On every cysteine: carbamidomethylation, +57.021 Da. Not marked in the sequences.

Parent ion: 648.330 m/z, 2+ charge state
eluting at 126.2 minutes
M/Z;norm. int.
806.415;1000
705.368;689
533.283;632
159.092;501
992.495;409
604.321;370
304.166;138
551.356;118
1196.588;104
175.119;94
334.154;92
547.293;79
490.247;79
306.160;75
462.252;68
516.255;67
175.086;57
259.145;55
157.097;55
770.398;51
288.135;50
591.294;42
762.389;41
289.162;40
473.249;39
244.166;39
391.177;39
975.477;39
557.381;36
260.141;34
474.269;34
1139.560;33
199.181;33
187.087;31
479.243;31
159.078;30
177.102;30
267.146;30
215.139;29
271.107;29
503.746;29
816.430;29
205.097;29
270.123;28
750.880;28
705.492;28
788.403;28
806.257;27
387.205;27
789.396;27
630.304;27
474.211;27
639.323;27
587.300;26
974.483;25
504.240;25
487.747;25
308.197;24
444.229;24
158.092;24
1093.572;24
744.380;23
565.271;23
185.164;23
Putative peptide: VGFWTTAPFGGR (99%)
Modifications: none | Theoretical neutral mass: 1294.6459 Da | Cleavages seen: 9 of 11 | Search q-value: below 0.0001 | Protein: Uncharacterized protein aq_755 (aq_755, O66957) | Protein positions: 185-196 | Organism: Aquifex aeolicus | Measured neutral mass: 1294.645 Da
Matched peaks:
175.119 y1
289.162 y3
533.283 y5
604.321 y6
705.368 y7
806.415 y8
992.495 y9
1139.560 y10
1196.588 y11
157.097 b2
304.166 b3
490.247 b4
591.294 b5
158.092 y1-NH3
516.255 y5-NH3
587.300 y6-NH3
788.403 y8-H2O
789.396 y8-NH3
974.483 y9-H2O
975.477 y9-NH3
487.747 y9-H2O²⁺
462.252 a4
639.323 precursor-H2O²⁺
177.102 internal GF-CO
205.097 internal GF
260.141 internal WT-CO
270.123 internal WT-H2O
288.135 internal WT
306.160 internal FW-CO
334.154 internal FW
391.177 internal GFW
159.092 immonium W

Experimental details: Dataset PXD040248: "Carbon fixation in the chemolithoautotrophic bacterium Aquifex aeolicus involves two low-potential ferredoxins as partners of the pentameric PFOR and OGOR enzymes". Derived from Aquifex aeolicus. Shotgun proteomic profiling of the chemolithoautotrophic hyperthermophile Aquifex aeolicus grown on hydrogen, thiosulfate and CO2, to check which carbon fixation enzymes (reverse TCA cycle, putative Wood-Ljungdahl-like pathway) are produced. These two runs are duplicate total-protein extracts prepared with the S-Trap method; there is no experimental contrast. Conditions of this sample: strain: VF5; material: cells; medium: SME mineral medium with H2/CO2 and thiosulfate; time: late exponential phase; extract: soluble fraction. Digestion: trypsin. Fragmentation was carried out by HCD, with Q Exactive as the instrument.